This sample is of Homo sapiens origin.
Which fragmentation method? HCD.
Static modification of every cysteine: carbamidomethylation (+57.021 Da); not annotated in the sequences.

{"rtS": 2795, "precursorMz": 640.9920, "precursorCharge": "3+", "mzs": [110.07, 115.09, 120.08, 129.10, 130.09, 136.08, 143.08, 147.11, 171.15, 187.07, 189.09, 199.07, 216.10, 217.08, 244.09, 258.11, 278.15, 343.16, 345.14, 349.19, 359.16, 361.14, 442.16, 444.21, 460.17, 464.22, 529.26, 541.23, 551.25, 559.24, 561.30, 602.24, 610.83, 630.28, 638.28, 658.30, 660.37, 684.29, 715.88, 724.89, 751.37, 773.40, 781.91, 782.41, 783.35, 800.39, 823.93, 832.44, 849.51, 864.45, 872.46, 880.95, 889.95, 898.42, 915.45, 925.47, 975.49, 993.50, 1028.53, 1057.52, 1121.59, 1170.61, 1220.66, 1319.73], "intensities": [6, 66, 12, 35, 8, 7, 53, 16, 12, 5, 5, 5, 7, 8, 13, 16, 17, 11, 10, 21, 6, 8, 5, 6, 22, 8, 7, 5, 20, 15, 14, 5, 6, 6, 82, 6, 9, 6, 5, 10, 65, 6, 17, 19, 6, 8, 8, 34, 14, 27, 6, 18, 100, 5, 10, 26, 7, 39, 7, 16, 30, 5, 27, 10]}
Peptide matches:
#1 AADTNEVVKLIFRESDN (prob. 0.99)
Mass error: -2.4 ppm
Bond coverage: 9 of 16
Peaks accounted for:
115.09 → a(2)
120.08 → F immonium
143.08 → b(2)
187.07 → int AD
189.09 → int DT-CO
199.07 → int DT-H2O
216.10 → int TN
217.08 → int DT
244.09 → int NE
258.11 → b(3)
343.16 → int NEV
345.14 → int TNE
359.16 → b(4)
444.21 → int TNEV
460.17 → int DTNE
561.30 → y(9)(2+)
602.24 → b(6)
610.83 → y(10)(2+)
660.37 → y(11)(2+)
684.29 → b(7)-NH3
715.88 → y(12)-H2O(2+)
724.89 → y(12)(2+)
773.40 → y(13)-NH3(2+)
781.91 → y(13)(2+)
782.41 → y(13)(2+) isotope
783.35 → b(8)-NH3
823.93 → y(14)-NH3(2+)
832.44 → y(14)(2+)
880.95 → y(15)-H2O(2+)
889.95 → y(15)(2+)
925.47 → y(16)(2+)
975.49 → y(8)-H2O
993.50 → y(8)
1121.59 → y(9)
1220.66 → y(10)
1319.73 → y(11)